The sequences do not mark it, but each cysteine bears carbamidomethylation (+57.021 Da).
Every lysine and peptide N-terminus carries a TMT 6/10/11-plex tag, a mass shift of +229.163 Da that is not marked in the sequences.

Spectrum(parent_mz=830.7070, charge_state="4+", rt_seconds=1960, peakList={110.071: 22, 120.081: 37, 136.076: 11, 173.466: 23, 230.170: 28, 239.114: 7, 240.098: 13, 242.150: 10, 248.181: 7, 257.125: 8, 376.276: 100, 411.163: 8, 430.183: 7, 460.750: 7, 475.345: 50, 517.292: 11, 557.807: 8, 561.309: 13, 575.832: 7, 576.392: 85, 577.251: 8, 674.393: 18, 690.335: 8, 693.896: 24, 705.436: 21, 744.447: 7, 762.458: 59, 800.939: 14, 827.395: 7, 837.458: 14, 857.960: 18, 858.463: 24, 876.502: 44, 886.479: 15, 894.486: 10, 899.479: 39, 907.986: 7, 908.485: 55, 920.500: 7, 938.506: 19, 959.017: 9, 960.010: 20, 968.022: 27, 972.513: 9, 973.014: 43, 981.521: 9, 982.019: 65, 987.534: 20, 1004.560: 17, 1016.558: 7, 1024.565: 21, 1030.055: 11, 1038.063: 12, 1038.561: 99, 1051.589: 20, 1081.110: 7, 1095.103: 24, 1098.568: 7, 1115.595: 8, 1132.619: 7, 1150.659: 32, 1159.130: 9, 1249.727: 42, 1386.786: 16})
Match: TTELYTLVVHPNN[+0.9840]TFLIQQNGETVK selected as M+1
Estimated confidence: very low, 35%
Competing matches: TTELYTLVVHPN[+0.9840]N[+0.9840]TFLIQQNGETVK (very low, 25%); TTELYTLVVHPN[+0.9840]NTFLIQQNGETVK selected as M+1 (very low, 25%)
A deamidated peptide is hard to tell from a heavier isotope of the unmodified one.
From protein: Calnexin-like protein (CTHT_0053590, G0SBH4)
Taxon: Chaetomium thermophilum
Observed mass: 3318.799 Da (M+1 peak)
Matched peaks, taking the likeliest candidate: 110.071 imm H, 120.081 imm F, 136.076 imm Y, 230.170 intact tag, 242.150 IQ internal, 257.125 QQ internal, 376.276 y1, 475.345 y2, 557.807 y8-H2O 2+, 561.309 b3, 576.392 y3, 674.393 b4, 693.896 b10 2+, 705.436 y4, 744.447 y5-H2O, 762.458 y5, 837.458 b5, 876.502 y6, 920.500 b6-H2O, 938.506 b6, 987.534 y7-NH3, 1004.560 y7, 1051.589 b7, 1115.595 y8-NH3, 1132.619 y8, 1150.659 b8, 1249.727 b9, 1386.786 b10

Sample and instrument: The biological source of the sample is Thermochaetoides thermophila. Sample conditions: strain: CGMCC 3.17990; material: mycelium; medium: CCM medium; time: 3 days growth; temperature: 30, 50 and 55 °C mixed in one TMT set; fraction: 1. Enzyme used for proteolysis: trypsin. Tandem mass spectra were obtained on Q Exactive Plus by means of HCD fragmentation.